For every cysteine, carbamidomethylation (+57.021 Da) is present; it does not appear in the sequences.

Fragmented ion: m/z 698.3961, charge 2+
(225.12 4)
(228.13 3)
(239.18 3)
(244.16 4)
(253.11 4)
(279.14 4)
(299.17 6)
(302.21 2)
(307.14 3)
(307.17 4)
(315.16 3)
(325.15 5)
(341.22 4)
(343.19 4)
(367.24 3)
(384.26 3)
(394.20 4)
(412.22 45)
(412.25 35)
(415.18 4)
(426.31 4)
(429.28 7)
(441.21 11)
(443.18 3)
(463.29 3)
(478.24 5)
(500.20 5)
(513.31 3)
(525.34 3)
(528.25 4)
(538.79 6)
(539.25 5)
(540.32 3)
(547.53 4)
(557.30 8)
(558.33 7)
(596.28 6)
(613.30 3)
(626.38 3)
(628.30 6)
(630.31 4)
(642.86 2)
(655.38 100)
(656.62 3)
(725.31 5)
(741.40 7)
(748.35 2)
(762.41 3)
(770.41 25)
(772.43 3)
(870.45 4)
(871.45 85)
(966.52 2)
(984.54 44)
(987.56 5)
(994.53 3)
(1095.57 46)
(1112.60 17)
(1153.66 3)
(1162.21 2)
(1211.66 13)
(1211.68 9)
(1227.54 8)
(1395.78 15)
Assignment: LAVQITDPEGKPK
Est. probability: 0.99
Mods: none
Precursor mass error: +0.5 ppm
Matched intensity: 67%
Bonds covered: 9 of 12
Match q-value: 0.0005
Source protein: Filamin-A (FLNA, P21333)
Position in protein: 1580-1592
Cleavage: one end was not made by the enzyme
Labelled peaks:
228.13: VQ internal
244.16: y(2)
299.17: AVQ internal
341.22: VQI internal
384.26: a(4)
412.25: b(4)
429.28: y(4)
443.18: TDPE internal
525.34: b(5)
540.32: y(5)-18
558.33: y(5)
626.38: b(6)
655.38: y(6)
741.40: b(7)
770.41: y(7)
871.45: y(8)
966.52: y(9)-18
984.54: y(9)
1095.57: y(10)-17
1112.60: y(10)
1211.66: y(11)
1395.78: p

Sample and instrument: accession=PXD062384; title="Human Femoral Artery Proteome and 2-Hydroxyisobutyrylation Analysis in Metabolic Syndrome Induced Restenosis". The material is from Homo sapiens. Protease: trypsin. Instrument: timsTOF Pro. Processing: isotope clusters collapsed and converted to charge 1; other peaks left as measured.